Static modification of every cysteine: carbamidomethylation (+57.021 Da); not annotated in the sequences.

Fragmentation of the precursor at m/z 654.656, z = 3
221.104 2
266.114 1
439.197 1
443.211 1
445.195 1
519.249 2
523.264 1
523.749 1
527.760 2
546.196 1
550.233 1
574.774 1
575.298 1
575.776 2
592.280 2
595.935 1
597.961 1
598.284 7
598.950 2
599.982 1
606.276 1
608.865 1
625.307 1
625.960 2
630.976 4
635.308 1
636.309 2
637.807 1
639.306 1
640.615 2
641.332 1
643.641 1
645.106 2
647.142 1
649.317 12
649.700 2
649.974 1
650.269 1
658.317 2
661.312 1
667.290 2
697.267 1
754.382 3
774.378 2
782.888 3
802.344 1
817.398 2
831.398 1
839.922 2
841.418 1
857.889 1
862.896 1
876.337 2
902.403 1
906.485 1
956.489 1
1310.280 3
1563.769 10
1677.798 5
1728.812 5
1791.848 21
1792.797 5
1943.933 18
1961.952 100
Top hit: AVNNGPNHLHGGIQGFDSK, uncertain
Neutral mass: 1960.946 Da
Fragment assignments:
439.197 → b5-NH3
519.249 → b10-NH3++
523.264 → y10++
527.760 → b10++
575.776 → b12-H2O++
630.976 → y18+++
641.332 → b13++
649.317 → b7-H2O
1563.769 → y15
1677.798 → y16
1728.812 → b17
1791.848 → y17
1961.952 → prec

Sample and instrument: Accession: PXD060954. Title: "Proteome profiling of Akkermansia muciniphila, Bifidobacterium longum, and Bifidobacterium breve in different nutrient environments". Sample: Akkermansia muciniphila ATCC BAA-835. Digestion was done with trypsin. Instrument = timsTOF Pro.